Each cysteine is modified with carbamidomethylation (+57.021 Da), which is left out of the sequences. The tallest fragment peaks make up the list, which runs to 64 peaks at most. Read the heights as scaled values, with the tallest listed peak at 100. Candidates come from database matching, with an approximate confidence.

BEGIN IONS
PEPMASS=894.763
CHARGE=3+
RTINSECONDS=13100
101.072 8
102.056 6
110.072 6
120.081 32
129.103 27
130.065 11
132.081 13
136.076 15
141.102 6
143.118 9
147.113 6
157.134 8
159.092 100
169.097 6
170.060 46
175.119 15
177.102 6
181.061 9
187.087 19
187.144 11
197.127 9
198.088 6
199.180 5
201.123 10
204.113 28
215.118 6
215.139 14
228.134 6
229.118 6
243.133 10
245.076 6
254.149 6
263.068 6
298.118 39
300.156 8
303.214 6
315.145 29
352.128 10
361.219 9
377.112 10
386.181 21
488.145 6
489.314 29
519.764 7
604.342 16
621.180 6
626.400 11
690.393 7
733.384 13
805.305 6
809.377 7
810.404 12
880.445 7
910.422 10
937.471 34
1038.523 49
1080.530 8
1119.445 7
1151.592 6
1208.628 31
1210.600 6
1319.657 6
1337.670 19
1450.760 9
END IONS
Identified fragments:
| m/z | ion |
|---|---|
| 147.113 | y1 +K |
| 303.214 | y2 +R |
| 489.314 | y4 +SV |
| 604.342 | y5 +D |
| 733.384 | y6 +E |
| 880.445 | y7 +F |
| 937.471 | y8 +G |
| 1038.523 | y9 +T |
| 519.764 | y9^2+ |
| 1208.628 | y11 +GI |
| 1337.670 | y12 +E |
| 1450.760 | y13 +L |
| 315.145 | b2 +WQ |
| 386.181 | b3 +A |
| 1119.445 | b9 |
| 129.103 | y1-18 |
| 1319.657 | y12-18 |
| 298.118 | b2-17 |
| 187.144 | int. IT-28 |
| 197.127 | int. IT-18 |
| 201.123 | int. LD-28 |
| 215.139 | int. IT |
| 229.118 | int. LD |
| 243.133 | int. LE |
| 245.076 | int. DE |
| 263.068 | int. M[+15.9949]D |
| 300.156 | int. ALD |
| 377.112 | int. NM[+15.9949]D |
| 101.072 | imm. Q |
| 102.056 | imm. E |
| 120.081 | imm. F |
| 159.092 | imm. W |
Top hit: WQALDENM[+15.9949]DLLEGITGFEDSVRK, probability 0.99
Molecular formula: C116H180N30O41S | Calculated mass: 2681.2643 Da | Bonds covered: 14 of 22 | Protein's organism: Homo sapiens | Precursor neutral mass: 2681.267 Da | Order not shown by the fragments: W1-Q2, L4-D9, G13-I14, S20-V21

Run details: Species sampled: Homo sapiens. The sample: material: fibroblast cells; treatment: interleukin 1-beta; extract: nuclear protein fraction; method: data-dependent LC-MS/MS, Q Exactive, label-free. MS2 fragmentation method: HCD.